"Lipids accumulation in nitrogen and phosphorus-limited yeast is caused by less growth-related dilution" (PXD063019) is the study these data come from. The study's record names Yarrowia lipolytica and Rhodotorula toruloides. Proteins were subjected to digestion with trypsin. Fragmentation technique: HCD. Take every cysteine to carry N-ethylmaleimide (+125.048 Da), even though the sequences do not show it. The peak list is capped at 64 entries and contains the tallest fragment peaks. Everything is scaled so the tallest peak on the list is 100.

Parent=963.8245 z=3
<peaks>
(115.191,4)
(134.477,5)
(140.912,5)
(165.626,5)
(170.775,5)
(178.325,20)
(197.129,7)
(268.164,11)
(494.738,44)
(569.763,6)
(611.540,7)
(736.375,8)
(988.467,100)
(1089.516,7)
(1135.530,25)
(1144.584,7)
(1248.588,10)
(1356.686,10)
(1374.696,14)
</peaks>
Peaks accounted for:
y10 988.467
y10++ 494.738
y11 1135.530
b11 1144.584
b13 1374.696
b14++ 736.375
b13-H2O 1356.686
internal-PV 197.129
internal-PVA 268.164
Candidates: {"YAHLSVVSTVSTEPVALFPPSSSSPSSR": "weak"}
Measured neutral mass: 2888.452 Da